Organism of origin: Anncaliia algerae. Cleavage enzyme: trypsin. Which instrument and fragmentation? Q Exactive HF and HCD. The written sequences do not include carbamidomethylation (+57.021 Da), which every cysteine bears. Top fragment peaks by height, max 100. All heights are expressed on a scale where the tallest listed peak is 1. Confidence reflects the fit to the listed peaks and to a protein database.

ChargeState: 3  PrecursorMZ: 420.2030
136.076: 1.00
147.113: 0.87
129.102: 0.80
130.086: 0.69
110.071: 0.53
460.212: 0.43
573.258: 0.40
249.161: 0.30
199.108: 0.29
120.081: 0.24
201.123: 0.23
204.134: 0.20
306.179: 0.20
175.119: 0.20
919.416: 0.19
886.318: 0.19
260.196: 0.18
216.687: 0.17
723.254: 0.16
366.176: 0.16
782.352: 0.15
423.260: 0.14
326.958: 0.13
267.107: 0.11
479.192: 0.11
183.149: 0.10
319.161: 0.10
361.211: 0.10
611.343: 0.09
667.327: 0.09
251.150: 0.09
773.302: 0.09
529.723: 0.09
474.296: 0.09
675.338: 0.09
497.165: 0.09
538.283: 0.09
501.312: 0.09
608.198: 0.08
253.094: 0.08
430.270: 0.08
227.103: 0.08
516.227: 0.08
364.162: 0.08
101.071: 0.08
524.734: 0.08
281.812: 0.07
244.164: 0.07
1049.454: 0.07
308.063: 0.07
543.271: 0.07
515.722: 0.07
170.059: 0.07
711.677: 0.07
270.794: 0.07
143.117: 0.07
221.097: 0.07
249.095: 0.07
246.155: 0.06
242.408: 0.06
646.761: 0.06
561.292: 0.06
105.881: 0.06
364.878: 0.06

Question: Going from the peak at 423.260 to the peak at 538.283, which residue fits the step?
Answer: gap=115.023; residue=aspartate (D); residue mass=115.027

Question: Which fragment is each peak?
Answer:
y1+	147.11
y2+	260.20
y3+	423.26
y4+	538.28
y5+	667.33
y6+	782.35
y7+	919.42
y7++	460.21
y8++	524.73
y9++	573.26
y1-H2O+	129.10
y1-NH3+	130.09
y8-H2O++	515.72
y8-NH3++	516.23
a2+	183.15
internal PE-CO	199.11
internal PE	227.10
internal HD	253.09
internal EH	267.11
internal PEH	364.16
internal HDED	497.17
internal PEHDED	723.25
immonium H	110.07
immonium Y	136.08

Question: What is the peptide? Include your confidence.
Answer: LPEHDEDYLK
Confidence: high, 99%

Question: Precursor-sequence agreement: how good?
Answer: The error is -0.4 ppm relative to the theoretical m/z of 420.2032.